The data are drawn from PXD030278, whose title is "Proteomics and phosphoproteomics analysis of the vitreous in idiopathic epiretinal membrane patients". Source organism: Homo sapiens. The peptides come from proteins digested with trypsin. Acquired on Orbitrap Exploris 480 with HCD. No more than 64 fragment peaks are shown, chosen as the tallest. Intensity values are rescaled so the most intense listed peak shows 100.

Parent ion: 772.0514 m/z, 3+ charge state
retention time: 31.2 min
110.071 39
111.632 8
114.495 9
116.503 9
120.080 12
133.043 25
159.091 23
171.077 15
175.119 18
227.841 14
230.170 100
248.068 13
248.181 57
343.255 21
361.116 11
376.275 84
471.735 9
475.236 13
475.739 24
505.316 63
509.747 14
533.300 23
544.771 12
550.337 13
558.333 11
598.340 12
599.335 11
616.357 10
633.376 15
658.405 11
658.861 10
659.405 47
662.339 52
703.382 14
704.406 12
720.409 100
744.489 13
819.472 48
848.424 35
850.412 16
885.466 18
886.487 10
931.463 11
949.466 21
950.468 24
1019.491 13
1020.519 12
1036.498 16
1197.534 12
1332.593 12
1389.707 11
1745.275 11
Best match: (tmt)-M(ox)GVEWTSC(cam)AEVVSQEK(tmt) (0.99)
Mods: a TMT 6/10/11-plex tag on the N-terminus, oxidation on M1, carbamidomethylation on C8 and a TMT 6/10/11-plex tag on K16
Formula: C93[13C]8H162N22[15N]2O33S2
Calculated monoisotopic mass: 2313.1387 Da
Organism: Homo sapiens
Residues the ladder does not order: M1-V3, C8-V11
Fragment matches: 133.043 immonium C(cam), 159.091 immonium W, 230.170 whole tag, 248.068 int(SC(cam)), 361.116 int(C(cam)AE), 376.275 y1+, 505.316 y2+, 533.300 b3+, 598.340 b4-CH4SO+, 616.357 y3-NH3+, 633.376 y3+, 662.339 b4+, 703.382 y4-NH3+, 720.409 y4+, 819.472 y5+, 848.424 b5+, 885.466 b6-CH4SO+, 931.463 b6-H2O+, 949.466 b6+, 950.468 b6+ 13C, 1036.498 b7+